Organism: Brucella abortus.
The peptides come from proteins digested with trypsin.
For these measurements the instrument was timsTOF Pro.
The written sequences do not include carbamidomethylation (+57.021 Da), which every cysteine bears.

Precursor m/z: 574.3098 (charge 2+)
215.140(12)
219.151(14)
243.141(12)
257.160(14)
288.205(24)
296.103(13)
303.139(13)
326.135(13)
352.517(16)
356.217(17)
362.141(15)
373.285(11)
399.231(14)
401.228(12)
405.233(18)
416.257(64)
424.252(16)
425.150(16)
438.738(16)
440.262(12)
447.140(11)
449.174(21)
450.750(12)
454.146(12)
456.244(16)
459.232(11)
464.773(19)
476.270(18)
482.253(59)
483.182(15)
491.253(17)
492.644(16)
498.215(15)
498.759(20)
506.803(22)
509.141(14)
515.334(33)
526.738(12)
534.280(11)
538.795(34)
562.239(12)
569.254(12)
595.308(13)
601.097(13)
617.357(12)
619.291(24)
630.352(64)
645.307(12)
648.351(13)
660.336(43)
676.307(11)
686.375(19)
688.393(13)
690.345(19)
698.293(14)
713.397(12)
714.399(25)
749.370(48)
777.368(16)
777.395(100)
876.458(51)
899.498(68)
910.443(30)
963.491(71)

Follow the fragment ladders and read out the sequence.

The precursor sits at m/z 574.3098 with charge 2+, so the neutral mass is 1146.605 Da.

y series (read from the C-terminus; start 19.018, water plus a proton):
y2 288.205: +269.187 = possibly L/I + R
y3 416.257: +128.052 = Q
y4 515.334: +99.077 = V
y5 630.352: +115.018 = D
y6 777.395: +147.043 = M(+15.99)
y7 876.458: +99.063 = V
y8 963.491: +87.033 = S
End of the y ladder to MH+: 184.12 = possibly A + L/I

Sequence with mass gaps: [184.12]SVM(+15.99)DVQ[269.187].

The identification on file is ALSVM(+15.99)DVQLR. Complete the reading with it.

AL weighs 184.121, for the gap of 184.12.
LR weighs 269.185, for the gap of 269.187.
The whole peptide comes to 1146.607 Da, against 1146.605 measured.

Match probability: 99%
Annotated peaks:
288.205  y2
362.141  int(VM(+15.99)D)
399.231  y3-NH3
416.257  y3
438.738  y7++
449.174  int(SVM(+15.99)D)
482.253  y8++
515.334  y4
538.795  y9++
630.352  y5
713.397  y6-CH4SO
777.395  y6
876.458  y7
899.498  y8-CH4SO
963.491  y8